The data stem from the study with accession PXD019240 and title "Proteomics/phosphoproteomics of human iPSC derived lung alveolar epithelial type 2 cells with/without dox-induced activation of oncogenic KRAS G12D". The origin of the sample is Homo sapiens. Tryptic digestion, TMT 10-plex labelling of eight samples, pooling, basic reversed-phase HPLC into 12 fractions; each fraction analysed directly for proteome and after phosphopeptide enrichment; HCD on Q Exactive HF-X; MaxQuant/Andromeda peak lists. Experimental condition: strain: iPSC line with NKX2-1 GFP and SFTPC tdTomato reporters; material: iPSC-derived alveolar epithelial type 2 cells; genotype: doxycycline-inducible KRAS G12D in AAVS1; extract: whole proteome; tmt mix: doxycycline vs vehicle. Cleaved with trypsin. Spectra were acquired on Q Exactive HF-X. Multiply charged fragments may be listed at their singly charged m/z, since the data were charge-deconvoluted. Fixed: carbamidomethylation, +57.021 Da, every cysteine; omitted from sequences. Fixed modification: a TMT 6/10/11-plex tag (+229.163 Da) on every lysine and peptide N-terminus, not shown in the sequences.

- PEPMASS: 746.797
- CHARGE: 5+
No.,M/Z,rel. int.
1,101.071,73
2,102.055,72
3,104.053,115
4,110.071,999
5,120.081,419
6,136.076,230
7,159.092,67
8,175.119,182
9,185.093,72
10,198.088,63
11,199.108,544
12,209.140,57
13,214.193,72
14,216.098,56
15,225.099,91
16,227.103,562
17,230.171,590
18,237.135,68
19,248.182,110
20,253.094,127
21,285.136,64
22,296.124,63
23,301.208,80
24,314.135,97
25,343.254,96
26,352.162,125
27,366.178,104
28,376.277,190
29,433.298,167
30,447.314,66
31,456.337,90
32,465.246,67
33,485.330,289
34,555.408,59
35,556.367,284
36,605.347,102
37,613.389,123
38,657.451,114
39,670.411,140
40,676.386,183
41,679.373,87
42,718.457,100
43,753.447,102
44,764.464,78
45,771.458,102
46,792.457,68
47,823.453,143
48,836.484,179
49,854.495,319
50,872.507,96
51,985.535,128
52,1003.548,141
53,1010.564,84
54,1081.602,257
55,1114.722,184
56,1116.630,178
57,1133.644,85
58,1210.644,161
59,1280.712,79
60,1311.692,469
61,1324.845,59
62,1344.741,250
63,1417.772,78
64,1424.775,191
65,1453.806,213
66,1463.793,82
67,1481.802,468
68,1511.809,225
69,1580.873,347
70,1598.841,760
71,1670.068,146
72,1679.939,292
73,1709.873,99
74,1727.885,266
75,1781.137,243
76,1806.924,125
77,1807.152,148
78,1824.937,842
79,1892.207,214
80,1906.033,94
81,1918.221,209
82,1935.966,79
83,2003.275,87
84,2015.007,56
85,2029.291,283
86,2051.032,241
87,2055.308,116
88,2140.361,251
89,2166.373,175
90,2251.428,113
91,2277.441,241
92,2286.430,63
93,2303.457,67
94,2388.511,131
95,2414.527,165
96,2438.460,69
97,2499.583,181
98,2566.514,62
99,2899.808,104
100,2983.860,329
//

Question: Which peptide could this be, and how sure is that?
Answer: AALAGGTTMIIDHVVPEPESSLTEAYEKWR
Est. probability: 0.99
Alternative assignments: none found

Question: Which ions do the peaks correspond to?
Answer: 175.119: y(1), 718.457: y(3), 1010.564: y(5), 1081.602: y(6), 1210.644: y(7), 1311.692: y(8), 1424.775: y(9), 1511.809: y(10), 1598.841: y(11), 1727.885: y(12), 1824.937: y(13), 2051.032: y(15), 301.208: b(1), 485.330: b(3), 556.367: b(4), 613.389: b(5), 670.411: b(6), 771.458: b(7), 872.507: b(8), 1003.548: b(9), 1116.630: b(10), 1344.741: b(12), 1481.802: b(13), 1580.873: b(14), 1679.939: b(15), 1906.033: b(17), 1709.873: y(12)-H2O, 1806.924: y(13)-H2O, 1935.966: y(14)-H2O, 753.447: b(7)-H2O, 854.495: b(8)-H2O, 985.535: b(9)-H2O, 1463.793: b(13)-H2O, 1453.806: a(13), 198.088: int. GGT-H2O, 199.108: int. PE-CO, 209.140: int. HV-CO, 216.098: int. GGT, 225.099: int. DH-CO, 227.103: int. PE, 237.135: int. HV, 253.094: int. DH, 296.124: int. PES-H2O, 314.135: int. PES, 352.162: int. DHV, 366.178: int. IDH, 465.246: int. IDHV, 102.055: imm E, 104.053: imm M, 110.071: imm H, 136.076: imm Y, 159.092: imm W, 230.171: cleaved tag

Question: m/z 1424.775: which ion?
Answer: Peak m/z 1424.775 -> y(9): the last 9 residues (LTEAYEKWR), charge 1+.